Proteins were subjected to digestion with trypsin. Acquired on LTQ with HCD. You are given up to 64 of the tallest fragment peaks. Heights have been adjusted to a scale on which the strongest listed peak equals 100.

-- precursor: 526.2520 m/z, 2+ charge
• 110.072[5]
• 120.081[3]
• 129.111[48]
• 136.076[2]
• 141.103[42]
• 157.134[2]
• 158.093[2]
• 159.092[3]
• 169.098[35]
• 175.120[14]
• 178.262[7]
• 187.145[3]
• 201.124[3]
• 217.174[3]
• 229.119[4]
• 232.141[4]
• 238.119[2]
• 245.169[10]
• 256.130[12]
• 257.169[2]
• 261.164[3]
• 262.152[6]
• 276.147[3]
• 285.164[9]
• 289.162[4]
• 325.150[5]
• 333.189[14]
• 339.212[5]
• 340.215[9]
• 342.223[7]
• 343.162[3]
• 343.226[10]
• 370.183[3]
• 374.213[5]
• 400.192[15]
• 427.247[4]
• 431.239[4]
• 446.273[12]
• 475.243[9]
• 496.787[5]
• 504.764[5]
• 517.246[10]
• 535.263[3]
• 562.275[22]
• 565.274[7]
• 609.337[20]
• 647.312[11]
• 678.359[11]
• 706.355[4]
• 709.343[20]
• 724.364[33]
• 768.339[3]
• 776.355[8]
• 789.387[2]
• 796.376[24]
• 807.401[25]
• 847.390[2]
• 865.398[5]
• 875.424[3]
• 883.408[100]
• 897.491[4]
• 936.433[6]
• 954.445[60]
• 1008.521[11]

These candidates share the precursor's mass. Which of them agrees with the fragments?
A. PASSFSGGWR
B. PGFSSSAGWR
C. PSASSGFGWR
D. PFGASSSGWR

Candidate A: PASSFSGGWR. Series b and y, matched ions: 10 for A, 2 for B, 6 for C and 2 for D.

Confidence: 0.99
Fragment ions:
mz,ion
175.120,y1
475.243,y4
562.275,y5
709.343,y6
796.376,y7
883.408,y8
954.445,y9
169.098,b2
256.130,b3
343.162,b4
158.093,y1-NH3
865.398,y8-H2O
936.433,y9-H2O
238.119,b3-H2O
325.150,b4-H2O
141.103,a2
517.246,precursor-H2O++
120.081,immonium F
159.092,immonium W